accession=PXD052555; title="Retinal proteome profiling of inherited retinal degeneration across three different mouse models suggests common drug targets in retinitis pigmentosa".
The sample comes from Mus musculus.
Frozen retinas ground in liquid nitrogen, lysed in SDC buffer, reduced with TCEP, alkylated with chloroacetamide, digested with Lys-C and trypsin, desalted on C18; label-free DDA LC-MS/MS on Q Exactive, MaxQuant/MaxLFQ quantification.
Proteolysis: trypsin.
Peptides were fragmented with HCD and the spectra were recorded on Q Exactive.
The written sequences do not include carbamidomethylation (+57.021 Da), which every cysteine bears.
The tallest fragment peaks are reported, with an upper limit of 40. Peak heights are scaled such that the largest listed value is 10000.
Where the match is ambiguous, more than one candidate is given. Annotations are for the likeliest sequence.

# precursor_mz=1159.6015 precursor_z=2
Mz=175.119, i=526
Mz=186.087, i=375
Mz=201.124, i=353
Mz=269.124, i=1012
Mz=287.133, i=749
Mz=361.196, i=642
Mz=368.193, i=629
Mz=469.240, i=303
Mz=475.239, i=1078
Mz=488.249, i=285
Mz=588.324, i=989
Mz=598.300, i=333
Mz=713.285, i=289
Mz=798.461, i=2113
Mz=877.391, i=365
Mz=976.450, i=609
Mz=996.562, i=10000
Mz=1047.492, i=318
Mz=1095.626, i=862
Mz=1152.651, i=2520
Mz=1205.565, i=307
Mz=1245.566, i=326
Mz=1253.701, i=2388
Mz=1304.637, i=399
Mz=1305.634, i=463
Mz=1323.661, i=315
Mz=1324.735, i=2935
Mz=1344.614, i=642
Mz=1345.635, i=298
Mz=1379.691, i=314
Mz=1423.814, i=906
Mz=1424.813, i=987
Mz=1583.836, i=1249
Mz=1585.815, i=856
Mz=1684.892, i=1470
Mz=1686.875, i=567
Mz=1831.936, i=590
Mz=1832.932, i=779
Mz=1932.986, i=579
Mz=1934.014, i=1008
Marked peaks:
175.119,y1
186.087,b2
201.124,internal-TV
269.124,b3-H2O
287.133,b3
361.196,y2
368.193,b4-H2O
469.240,b5-H2O
475.239,y3
588.324,y4
798.461,y6
877.391,b8-H2O
976.450,b9-H2O
996.562,y8
1047.492,b10-H2O
1095.626,y9
1152.651,y10
1205.565,b12-H2O
1253.701,y11
1304.637,b13-H2O
1305.634,b13-H2O+i
1324.735,y12
1423.814,y13
1424.813,y13+i
1583.836,y14
1684.892,y15
1831.936,y16
1832.932,y16+i
1932.986,y17
Call: GQTVTFTCVATGVPTPIINWR - 99%
Molecular formula: C104H164N28O30S
Error: -0.2 ppm
Intensity explained: 87%
Cleavages seen: 17 of 20
Measured neutral mass: 2317.188 Da
Residues whose order the peaks leave open: G1-Q2, P14-T15, P16-I17